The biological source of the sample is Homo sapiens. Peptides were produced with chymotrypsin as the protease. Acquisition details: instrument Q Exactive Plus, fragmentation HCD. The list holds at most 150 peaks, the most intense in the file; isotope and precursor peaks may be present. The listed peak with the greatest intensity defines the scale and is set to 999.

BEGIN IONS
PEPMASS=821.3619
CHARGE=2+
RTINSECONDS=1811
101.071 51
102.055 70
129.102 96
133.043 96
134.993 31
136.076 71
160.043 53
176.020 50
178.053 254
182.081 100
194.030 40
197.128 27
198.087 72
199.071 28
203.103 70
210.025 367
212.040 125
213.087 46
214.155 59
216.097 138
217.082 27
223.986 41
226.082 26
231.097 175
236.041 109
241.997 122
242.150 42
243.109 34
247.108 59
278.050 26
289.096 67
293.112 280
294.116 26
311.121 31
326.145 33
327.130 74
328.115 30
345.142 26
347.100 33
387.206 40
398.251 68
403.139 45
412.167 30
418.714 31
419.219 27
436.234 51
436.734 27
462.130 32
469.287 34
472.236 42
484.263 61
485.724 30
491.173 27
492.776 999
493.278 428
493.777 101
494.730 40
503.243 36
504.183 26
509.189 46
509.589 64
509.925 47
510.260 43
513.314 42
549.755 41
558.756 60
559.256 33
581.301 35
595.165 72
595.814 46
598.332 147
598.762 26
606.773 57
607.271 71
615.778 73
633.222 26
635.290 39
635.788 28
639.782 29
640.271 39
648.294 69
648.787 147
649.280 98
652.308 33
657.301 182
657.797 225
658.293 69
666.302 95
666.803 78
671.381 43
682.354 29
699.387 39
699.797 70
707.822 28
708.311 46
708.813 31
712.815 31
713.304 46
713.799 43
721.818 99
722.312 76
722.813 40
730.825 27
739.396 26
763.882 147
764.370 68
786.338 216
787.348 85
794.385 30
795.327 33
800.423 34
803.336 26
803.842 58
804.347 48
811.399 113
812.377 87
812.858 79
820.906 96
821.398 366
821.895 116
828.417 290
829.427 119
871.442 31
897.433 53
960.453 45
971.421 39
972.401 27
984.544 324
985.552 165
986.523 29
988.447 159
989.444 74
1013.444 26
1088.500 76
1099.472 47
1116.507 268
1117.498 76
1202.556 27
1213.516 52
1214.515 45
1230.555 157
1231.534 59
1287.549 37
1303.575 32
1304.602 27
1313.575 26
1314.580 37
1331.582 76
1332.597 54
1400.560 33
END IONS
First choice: QIRAETEC(cam)QNTEY
How sure: very high, 99%
Could also be: -
Modified residues: carbamidomethylation on C8; Calculated mass: 1640.7100 Da; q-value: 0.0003; Protein's organism: Homo sapiens
What each peak is: {"101.071": "a1", "102.055": "Imm-E", "133.043": "Imm-C(cam)", "136.076": "Imm-Y", "182.081": "y1", "214.155": "a2", "242.150": "b2", "293.112": "y2-H2O", "294.116": "y2-H2O isotope", "311.121": "y2", "327.130": "NTE-H2O internal", "345.142": "NTE internal", "398.251": "b3", "403.139": "C(cam)QN internal", "412.167": "y3", "469.287": "b4", "485.724": "b8-H2O^2+", "494.730": "b8^2+", "504.183": "C(cam)QNT internal", "509.189": "y4-NH3", "549.755": "b9-H2O^2+", "558.756": "b9^2+", "559.256": "b9^2+ isotope", "581.301": "b5-NH3", "598.332": "b5", "606.773": "b10-H2O^2+", "607.271": "b10-NH3^2+", "615.778": "b10^2+", "657.301": "b11-H2O^2+", "657.797": "b11-NH3^2+", "658.293": "b11-NH3^2+ isotope", "666.302": "b11^2+", "666.803": "b11^2+ isotope", "682.354": "b6-NH3", "721.818": "b12-H2O^2+", "730.825": "b12^2+", "800.423": "a7", "811.399": "b7-NH3", "812.858": "parent-NH3^2+", "828.417": "b7", "829.427": "b7 isotope", "960.453": "a8", "971.421": "b8-NH3", "988.447": "b8", "989.444": "b8 isotope", "1099.472": "b9-NH3", "1116.507": "b9", "1202.556": "a10", "1213.516": "b10-NH3", "1214.515": "b10-NH3 isotope", "1230.555": "b10", "1313.575": "b11-H2O", "1314.580": "b11-NH3", "1331.582": "b11", "1332.597": "b11 isotope", "1400.560": "y11"}